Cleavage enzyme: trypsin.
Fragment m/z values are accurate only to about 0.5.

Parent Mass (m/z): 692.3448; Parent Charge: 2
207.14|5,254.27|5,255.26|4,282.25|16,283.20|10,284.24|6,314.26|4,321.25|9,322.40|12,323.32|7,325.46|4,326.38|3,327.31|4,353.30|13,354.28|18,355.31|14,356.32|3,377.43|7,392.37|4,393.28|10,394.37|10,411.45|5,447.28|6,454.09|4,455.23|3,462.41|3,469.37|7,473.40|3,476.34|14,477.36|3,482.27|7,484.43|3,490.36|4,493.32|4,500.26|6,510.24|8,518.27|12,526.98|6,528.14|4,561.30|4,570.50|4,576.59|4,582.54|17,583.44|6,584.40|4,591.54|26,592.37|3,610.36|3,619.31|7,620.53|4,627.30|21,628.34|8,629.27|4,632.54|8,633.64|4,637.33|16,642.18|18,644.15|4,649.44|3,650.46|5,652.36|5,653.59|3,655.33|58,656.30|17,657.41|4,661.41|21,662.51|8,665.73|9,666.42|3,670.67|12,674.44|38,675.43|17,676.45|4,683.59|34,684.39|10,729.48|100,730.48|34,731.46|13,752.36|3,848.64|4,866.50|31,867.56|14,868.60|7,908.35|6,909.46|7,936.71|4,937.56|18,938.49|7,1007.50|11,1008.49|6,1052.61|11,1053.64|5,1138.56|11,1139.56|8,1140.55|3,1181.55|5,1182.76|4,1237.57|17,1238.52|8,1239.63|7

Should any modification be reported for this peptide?
Negative.

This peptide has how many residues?
13 amino acid residues.

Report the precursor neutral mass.
Evaluating 2 × (m/z − 1.00728) gives 1382.675 Da.

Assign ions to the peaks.
314.26 b3-H2O, 447.28 b4, 476.34 y4, 477.36 y4 isotope, 500.26 b5-H2O, 518.27 b5, 591.54 y11 2+, 627.30 a6, 632.54 y6, 633.64 y6 isotope, 637.33 b6-H2O, 642.18 y12 2+, 655.33 b6, 656.30 b6 isotope, 683.59 precursor-H2O 2+, 729.48 y7, 730.48 y7 isotope, 752.36 b7, 866.50 y8, 867.56 y8 isotope, 908.35 b9, 937.56 y9, 938.49 y9 isotope, 1007.50 b10, 1008.49 b10 isotope, 1052.61 y10, 1053.64 y10 isotope, 1138.56 b11, 1139.56 b11 isotope, 1181.55 y11, 1237.57 b12, 1238.52 b12 isotope

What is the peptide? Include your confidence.
TTEDAHPGVVMVK
Probability: 0.90
Other candidates: nothing close